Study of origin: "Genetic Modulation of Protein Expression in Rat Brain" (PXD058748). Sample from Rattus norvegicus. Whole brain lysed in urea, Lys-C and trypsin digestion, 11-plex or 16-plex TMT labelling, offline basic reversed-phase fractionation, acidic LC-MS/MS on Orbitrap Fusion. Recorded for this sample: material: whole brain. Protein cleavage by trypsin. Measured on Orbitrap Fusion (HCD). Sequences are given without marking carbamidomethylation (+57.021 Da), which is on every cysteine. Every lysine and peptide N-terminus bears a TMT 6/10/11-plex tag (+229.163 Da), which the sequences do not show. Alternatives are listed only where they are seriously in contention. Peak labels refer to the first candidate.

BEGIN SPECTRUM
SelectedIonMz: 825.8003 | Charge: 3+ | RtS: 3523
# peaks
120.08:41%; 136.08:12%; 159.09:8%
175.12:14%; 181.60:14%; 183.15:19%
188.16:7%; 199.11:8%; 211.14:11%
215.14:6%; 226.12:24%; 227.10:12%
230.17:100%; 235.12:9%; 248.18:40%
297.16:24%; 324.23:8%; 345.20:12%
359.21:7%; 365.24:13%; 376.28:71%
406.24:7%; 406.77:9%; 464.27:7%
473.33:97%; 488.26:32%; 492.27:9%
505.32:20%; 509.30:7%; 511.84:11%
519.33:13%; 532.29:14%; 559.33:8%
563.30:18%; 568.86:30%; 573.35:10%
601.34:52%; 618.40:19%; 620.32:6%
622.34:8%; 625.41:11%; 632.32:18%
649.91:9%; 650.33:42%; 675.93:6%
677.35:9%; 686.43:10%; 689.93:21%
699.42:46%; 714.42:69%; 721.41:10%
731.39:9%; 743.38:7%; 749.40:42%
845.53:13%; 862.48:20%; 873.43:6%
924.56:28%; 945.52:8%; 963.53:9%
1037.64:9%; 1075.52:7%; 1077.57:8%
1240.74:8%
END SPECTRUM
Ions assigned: y1 +K (376.28), y2 +E (505.32), y3 +L (618.40), y5 +NL (845.53), y9 (1240.74), b1 +D (345.20), b2 +F (492.27), b3 +A (563.30), b4 +S (650.33), b5 +V (749.40), b6 +L (862.48), b7 +T (963.53), b8 +N (1077.57), b4-18 (632.32), b5-18 (731.39), b7-18 (945.52), a2 (464.27), a4 (622.34), a5 (721.41), int. PQA (297.16), immonium F (120.08), tag ion (230.17)
Peptide candidates: {"DFASVLTNASPQAVNLLEK": "99%"}
Modified residues: only the fixed ones
Elemental formula: C105[13C]8H185N25[15N]2O34
Precursor error: +0.2 ppm
Intensity explained: 41%
Backbone bonds with an ion: 13 of 18
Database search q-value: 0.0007
Species: Rattus norvegicus
Residues the ladder does not order: A9-S10, P11-V14, N15-L16